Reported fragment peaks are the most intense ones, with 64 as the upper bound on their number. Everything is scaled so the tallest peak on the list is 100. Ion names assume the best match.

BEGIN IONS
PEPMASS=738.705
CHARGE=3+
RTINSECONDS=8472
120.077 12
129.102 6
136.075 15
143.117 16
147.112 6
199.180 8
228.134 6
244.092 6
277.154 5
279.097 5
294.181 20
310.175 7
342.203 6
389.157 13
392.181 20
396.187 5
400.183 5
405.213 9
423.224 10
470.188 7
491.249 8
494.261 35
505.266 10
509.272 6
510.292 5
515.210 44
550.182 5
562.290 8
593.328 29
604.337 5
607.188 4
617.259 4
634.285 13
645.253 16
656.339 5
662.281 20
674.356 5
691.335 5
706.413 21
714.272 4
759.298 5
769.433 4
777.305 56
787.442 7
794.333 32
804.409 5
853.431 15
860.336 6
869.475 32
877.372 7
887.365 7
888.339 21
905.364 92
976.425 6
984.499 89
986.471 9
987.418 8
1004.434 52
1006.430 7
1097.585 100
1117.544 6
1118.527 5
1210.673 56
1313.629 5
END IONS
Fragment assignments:
  129.102 y1-H2O
  136.075 immonium Y
  143.117 a1
  147.112 y1
  228.134 b2
  244.092 int DQ
  277.154 y2-NH3
  279.097 int DY
  294.181 y2
  342.203 int IID
  392.181 int IDY
  400.183 b4
  405.213 y3-H2O
  423.224 y3
  491.249 int DYLV
  494.261 y4
  505.266 int IIDY
  515.210 b5
  593.328 y5
  634.285 a6
  662.281 b6
  706.413 y6
  759.298 b7-H2O
  777.305 b7
  869.475 y7
  877.372 a8
  888.339 b8-NH3
  905.364 b8
  984.499 y8
  1004.434 b9
  1097.585 y9
  1210.673 y10
Candidate sequences:
1. [Carbamidomethyl]-LGGDDFDQVIIDYLVAEFK	moderate
Observed mass: 2213.093 Da

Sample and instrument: The sample is from Staphylococcus aureus. Cleaved with trypsin. Instrument for these spectra: Orbitrap Fusion Lumos.